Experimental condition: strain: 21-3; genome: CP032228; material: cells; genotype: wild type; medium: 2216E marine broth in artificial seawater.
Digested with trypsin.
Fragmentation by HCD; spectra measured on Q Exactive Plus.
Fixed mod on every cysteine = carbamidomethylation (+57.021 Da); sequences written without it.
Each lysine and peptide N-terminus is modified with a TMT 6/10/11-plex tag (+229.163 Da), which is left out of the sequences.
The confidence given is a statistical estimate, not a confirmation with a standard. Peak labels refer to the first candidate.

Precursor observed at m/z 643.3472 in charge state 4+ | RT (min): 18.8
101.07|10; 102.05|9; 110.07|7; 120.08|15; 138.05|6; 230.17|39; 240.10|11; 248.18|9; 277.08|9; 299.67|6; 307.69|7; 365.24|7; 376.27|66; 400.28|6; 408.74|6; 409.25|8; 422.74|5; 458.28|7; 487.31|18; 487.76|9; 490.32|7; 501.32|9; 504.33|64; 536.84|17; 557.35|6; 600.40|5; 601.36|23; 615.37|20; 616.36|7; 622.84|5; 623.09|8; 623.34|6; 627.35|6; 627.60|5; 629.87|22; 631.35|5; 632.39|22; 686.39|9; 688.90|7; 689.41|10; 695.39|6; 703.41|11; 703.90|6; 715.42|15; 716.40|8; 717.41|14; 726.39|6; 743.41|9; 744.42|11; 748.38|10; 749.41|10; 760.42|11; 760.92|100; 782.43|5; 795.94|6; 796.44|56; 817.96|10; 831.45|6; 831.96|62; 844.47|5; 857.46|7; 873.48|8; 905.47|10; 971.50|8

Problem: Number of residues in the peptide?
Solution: Its length is 17 residues.

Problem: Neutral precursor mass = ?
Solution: 2569.360 Da, obtained as 4 × (m/z − 1.00728).

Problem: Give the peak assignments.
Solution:
imm(Q): 101.07
imm(E): 102.05
imm(F): 120.08
tag ion: 230.17
internal M(ox)E: 277.08
y1: 376.27
b2: 400.28
b3: 501.32
y2: 504.33
b6++: 536.84
b4: 600.40
b7++: 601.36
y3-NH3: 615.37
p-CH4SO++++: 627.35
p-CH4SO++++ 13C: 627.60
b8++: 629.87
y3: 632.39
b9++: 703.41
b5: 715.42
b10++: 760.92
b11++: 796.44
b12++: 831.96
y5-CH4SO: 844.47
p+++: 857.46
b13++: 905.47

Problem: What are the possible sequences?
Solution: GITVDKEGFDAAM(ox)EQQK
Confidence in the match: secure, 99%

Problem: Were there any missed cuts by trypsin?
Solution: 1 missed: after K6.

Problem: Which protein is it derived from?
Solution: Alanine--tRNA ligase (alaS, A0A5P6NDE6), residues 410 to 426; number of other genes with the same peptide: 1.

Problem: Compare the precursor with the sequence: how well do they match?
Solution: From the calculated m/z, 643.3489, an error of -2.7 ppm follows.